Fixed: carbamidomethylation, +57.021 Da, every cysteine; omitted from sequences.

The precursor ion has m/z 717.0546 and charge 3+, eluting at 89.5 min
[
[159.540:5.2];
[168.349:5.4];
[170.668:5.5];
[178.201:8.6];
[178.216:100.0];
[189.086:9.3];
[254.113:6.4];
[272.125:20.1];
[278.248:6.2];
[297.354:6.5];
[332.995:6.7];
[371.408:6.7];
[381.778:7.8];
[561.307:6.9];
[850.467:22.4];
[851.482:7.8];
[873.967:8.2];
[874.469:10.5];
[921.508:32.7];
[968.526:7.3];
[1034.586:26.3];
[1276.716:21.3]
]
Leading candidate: STTLDAGNIK[GG]LAFNSLLEK (probable, 90%)
Mods: a diglycine remnant of ubiquitin on K10 | Calculated mass: 2148.1426 Da | Bond coverage: 6 of 18 | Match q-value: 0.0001 | Protein: Pre-mRNA-processing factor 40 homolog A (PRPF40A, O75400) | Residues: 709-727 | Residues the ladder does not order: S1-T2, T3-L4, D5-I9, F13-K19
Peak assignments:
[
[159.540:5.2] unknown;
[168.349:5.4] unknown;
[170.668:5.5] unknown;
[178.201:8.6] unknown;
[178.216:100.0] unknown;
[189.086:9.3] b2;
[254.113:6.4] unknown;
[272.125:20.1] b3-H2O;
[278.248:6.2] unknown;
[297.354:6.5] unknown;
[332.995:6.7] unknown;
[371.408:6.7] unknown;
[381.778:7.8] unknown;
[561.307:6.9] unknown;
[850.467:22.4] y7;
[851.482:7.8] unknown;
[873.967:8.2] y15^2;
[874.469:10.5] y15^2 13C;
[921.508:32.7] y8;
[968.526:7.3] unknown;
[1034.586:26.3] y9;
[1276.716:21.3] y10
]

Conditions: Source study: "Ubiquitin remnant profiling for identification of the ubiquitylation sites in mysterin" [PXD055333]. The sample derives from Homo sapiens. The sample: strain: HEK293T; material: cells; genotype: mysterin RING finger mutant (H4014N) overexpression; extract: K-ε-GG ubiquitin remnant peptide enrichment. Protein digestion was performed with trypsin. Peptides were fragmented with HCD and the spectra were recorded on Orbitrap Fusion Lumos.